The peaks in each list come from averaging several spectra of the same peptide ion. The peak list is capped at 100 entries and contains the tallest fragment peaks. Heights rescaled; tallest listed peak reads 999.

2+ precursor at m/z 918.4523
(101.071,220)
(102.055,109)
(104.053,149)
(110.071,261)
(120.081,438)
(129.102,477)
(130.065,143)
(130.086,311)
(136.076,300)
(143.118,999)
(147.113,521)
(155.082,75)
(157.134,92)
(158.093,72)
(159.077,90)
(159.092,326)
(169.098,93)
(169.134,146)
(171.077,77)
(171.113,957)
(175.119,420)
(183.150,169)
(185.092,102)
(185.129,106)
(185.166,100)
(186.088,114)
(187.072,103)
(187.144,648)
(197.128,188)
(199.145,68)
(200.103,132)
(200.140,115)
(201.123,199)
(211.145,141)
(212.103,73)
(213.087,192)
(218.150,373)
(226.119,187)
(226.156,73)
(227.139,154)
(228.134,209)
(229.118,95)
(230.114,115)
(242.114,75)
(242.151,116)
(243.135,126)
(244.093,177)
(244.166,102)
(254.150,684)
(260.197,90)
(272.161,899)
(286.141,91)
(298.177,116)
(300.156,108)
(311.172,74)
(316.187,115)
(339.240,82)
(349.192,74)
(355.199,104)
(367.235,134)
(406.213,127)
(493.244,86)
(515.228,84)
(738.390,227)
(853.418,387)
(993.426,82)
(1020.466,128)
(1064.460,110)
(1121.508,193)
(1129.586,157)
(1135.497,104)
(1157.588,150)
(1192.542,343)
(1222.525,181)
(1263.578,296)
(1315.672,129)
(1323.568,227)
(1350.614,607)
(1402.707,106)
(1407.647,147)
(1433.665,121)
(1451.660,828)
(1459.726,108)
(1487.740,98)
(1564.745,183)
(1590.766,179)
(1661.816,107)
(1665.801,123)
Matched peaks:
169.098 y1+ +K-[Cation:Na]
515.228 y5+
1020.466 y9+
1121.508 y10+ +T
1192.542 y11+ +A
1263.578 y12+ +A
1350.614 y13+ +S
1451.660 y14+ +T
1564.745 y15+ +I
1665.801 y16+ +T
171.113 b2+ +GI
272.161 b3+ +T
254.150 b3-H2O+
367.235 b4-H2O+
143.118 a2+
244.166 a3+
159.077 SA internal
212.103 SAA-H2O internal
230.114 SAA internal
298.177 TIT-H2O internal
316.187 TIT internal
104.053 M immonium
120.081 F immonium
159.092 W immonium
Proposed sequence: GITITSAATTAFWSGMAK with a sodium ion in place of a proton (+21.982 Da) (unlocalised) - very strong
Source protein: Elongation factor G (fusA, P0A6M8) | Protein positions: 60-77 | Species: Escherichia coli

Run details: Taxon: Escherichia coli. Fragmentation was carried out by HCD.